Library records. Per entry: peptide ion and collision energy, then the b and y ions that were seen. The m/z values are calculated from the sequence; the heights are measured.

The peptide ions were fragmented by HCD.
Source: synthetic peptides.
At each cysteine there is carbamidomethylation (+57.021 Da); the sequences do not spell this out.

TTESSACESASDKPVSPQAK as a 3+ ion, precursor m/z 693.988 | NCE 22
147.113 1 y1+
203.103 42 b2+
332.145 9 b3+
363.711 2 y7++
419.177 6 b4+
427.758 2 y8++
443.261 1 y4+
485.272 1 y9++
506.209 2 b5+
528.788 2 y10++
530.293 1 y5+
564.306 2 y11++
577.246 2 b6+
607.822 5 y12++
629.362 1 y6+
672.344 5 y13++
677.775 1 b13++
726.414 4 y7+
737.277 1 b7+
752.359 17 y14++
787.878 23 y15++
831.394 27 y16++
854.509 1 y8+
874.910 64 y17++
939.431 100 y18++
989.955 4 y19++
1024.389 1 b10+
1226.448 1 b12+

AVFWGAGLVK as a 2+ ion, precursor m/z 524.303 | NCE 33
147.113 7 y1+
171.113 33 b2+
246.181 9 y2+
318.181 7 b3+
359.265 3 y3+
365.716 2 y7++
416.287 10 y4+
439.250 4 y8++
487.324 8 y5+
504.261 2 b4+
544.345 100 y6+
632.319 8 b6+
730.425 70 y7+
877.493 62 y8+
976.561 1 y9+

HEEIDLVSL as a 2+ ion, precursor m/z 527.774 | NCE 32
110.071 12 H immonium
132.102 64 y1+
219.134 100 y2+
267.109 22 b2+
312.635 2 b5++
396.151 16 b3+
462.227 4 b8++
509.235 14 b4+
624.262 79 b5+
737.346 85 b6+
836.415 22 b7+
923.447 5 b8+

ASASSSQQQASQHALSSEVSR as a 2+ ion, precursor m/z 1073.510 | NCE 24
175.119 36 y1+
262.151 45 y2+
361.219 33 y3+
577.294 34 y5+
664.326 100 y6+
747.327 28 b8+
777.410 52 y7+
828.408 31 y15++
848.447 80 y8+
871.924 78 y16++
915.440 42 y17++
946.422 37 b10+
958.956 50 y18++
985.506 74 y9+
1200.597 62 y11+
1271.634 40 y12+
1298.572 36 b13+
1369.609 58 b14+
1482.693 46 b15+
1527.751 32 y14+

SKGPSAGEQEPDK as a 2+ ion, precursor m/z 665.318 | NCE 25
147.113 11 y1+
216.134 70 b2+
273.156 11 b3+
359.193 37 y3+
528.278 5 b6+
529.243 4 y10++
557.754 28 y11++
592.265 3 b12++
616.294 10 y5+
621.802 9 y12++
714.342 12 b8+
745.336 3 y6+
802.358 19 y7+
873.395 4 y8+
971.443 30 b10+
1057.480 23 y10+
1114.501 100 y11+
1183.523 9 b12+

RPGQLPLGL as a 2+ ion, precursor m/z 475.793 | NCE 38
132.102 34 y1+
189.123 33 y2+
220.124 5 b4++
254.161 7 b2+
276.666 4 b5++
302.207 2 y3+
311.183 2 b3+
325.193 9 b6++
399.260 7 y4+
439.241 43 b4+
512.344 1 y5+
552.325 100 b5+
649.378 4 b6+
762.462 21 b7+
819.484 19 b8+

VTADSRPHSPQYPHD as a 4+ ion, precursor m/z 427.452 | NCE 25
134.045 22 y1+
201.123 11 b2+
271.104 7 y2+
368.156 11 y3+
378.669 28 y6++
440.874 27 y11+++
502.896 40 y13+++
536.578 100 y14+++
660.808 12 y11++
718.321 34 y12++
753.840 7 y13++
756.331 11 y6+

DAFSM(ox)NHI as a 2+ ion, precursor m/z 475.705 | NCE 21
132.102 2 y1+
187.071 30 b2+
269.161 2 y2+
309.139 2 y5++
334.140 13 b3+
382.673 100 y6++
410.158 1 b7++
418.192 6 y7++
421.172 3 b4+
530.239 12 y4+
568.207 1 b5+
617.271 75 y5+
764.340 57 y6+
819.309 1 b7+

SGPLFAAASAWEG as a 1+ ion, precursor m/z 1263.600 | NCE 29
205.082 3 y2+
242.114 18 b3+
355.198 21 b4+
391.161 18 y3+
462.198 4 y4+
502.266 52 b5+
573.303 72 b6+
620.267 4 y6+
644.340 90 b7+
691.305 13 y7+
715.377 100 b8+
762.342 9 y8+
802.409 51 b9+
873.446 46 b10+
909.410 6 y9+
1059.526 27 b11+
1119.547 5 y11+
1188.568 36 b12+